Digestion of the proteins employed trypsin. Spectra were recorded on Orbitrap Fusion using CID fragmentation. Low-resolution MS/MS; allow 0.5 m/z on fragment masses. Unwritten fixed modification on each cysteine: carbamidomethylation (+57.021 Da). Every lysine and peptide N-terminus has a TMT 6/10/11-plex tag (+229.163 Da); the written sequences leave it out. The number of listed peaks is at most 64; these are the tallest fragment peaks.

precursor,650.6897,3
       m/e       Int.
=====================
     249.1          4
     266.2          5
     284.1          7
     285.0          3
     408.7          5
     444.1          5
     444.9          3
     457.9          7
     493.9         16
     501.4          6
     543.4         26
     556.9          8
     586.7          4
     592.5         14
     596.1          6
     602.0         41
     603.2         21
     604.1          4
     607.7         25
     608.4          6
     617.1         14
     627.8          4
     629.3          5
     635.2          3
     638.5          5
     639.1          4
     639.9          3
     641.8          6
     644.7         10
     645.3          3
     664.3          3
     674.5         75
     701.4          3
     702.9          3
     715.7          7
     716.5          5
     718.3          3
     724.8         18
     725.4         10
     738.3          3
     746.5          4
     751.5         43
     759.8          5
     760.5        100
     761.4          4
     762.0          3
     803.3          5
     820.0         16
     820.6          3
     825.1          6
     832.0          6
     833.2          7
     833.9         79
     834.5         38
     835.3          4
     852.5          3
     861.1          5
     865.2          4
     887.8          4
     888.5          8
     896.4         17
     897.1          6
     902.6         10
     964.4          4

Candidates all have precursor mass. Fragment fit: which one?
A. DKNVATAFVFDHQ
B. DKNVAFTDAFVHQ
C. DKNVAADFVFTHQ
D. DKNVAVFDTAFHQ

D (DKNVAVFDTAFHQ).

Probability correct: 0.99
Identified fragments:
y2	284.1
b5^2	493.9
b6^2	543.4
b12^3	602.0
y5	603.2
y5 M+1	604.1
b7-H2O^2	607.7
b7^2	617.1
precursor-H2O^3	644.7
b8^2 or a2	674.5
y6	718.3
b9^2	724.8
b10-H2O^2	751.5
b10^2	760.5
b11^2	833.9
b12^2	902.6
y8	964.4